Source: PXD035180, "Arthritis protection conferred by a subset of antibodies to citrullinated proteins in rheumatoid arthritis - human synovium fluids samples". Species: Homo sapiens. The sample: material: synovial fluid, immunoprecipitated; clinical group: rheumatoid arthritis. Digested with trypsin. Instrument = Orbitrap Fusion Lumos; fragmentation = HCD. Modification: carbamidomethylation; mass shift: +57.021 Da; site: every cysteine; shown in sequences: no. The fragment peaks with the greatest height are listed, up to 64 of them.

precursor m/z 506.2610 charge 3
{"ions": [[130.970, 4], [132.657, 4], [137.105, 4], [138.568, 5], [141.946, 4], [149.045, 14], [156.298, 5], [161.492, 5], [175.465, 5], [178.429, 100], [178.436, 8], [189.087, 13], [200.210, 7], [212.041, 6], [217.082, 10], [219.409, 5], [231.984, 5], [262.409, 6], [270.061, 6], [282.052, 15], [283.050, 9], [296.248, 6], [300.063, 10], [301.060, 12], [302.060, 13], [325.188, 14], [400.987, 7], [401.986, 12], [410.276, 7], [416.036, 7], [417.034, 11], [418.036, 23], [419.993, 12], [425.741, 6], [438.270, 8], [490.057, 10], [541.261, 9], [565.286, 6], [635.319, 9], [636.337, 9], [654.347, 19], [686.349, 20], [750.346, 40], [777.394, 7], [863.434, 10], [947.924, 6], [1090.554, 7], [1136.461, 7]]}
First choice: SEPINIIDALEM[+15.9949]R [99%]
Modified residues: oxidation on M12 | Molecular formula: C64H109N17O23S | Mass error: +0.6 ppm | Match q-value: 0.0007 | Protein: Apolipoprotein B-100 (APOB, P04114) | Position in protein: 2031-2043 | Organism: Homo sapiens | Peptide ends: one end was not made by the enzyme
Peak identities:
750.346: y(6)
686.349: y(6)-CH4SO
654.347: b(6)
325.188: internal PIN
189.087: a(2)
863.434: y(7)
217.082: b(2)
541.261: b(5)
635.319: y(5)
636.337: b(6)-H2O
438.270: internal PINI
1090.554: y(9)